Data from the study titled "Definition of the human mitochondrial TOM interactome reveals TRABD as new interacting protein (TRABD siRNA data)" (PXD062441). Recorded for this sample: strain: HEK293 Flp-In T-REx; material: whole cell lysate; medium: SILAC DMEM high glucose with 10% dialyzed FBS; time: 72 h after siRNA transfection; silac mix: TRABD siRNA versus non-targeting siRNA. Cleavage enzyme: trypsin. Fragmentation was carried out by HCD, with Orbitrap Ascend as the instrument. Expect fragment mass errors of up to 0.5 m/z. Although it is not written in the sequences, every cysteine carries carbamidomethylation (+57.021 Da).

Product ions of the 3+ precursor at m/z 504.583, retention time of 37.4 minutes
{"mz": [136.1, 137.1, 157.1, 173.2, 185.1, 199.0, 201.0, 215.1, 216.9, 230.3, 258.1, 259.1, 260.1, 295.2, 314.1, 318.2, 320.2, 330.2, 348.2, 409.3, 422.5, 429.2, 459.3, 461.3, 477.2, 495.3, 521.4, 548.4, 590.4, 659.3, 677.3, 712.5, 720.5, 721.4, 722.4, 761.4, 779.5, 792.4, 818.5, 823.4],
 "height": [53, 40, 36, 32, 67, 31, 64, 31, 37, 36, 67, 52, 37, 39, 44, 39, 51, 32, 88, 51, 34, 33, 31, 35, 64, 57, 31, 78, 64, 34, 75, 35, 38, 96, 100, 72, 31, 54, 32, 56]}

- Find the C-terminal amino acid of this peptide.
  Arginine (R)

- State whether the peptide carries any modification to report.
  Reportable modification: yes; a heavy SILAC label on R12.

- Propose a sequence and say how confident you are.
  QLVHELDEAEYR[Label:13C(6)15N(4)]
Posterior probability: 99%

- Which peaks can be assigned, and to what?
    185.1 y1 +R[Label:13C(6)15N(4)]
  348.2 y2 +Y
  477.2 y3 +E
  548.4 y4 +A
  677.3 y5 +E
  792.4 y6 +D
  720.5 b6
  330.2 y2-H2O
  136.1 immonium Y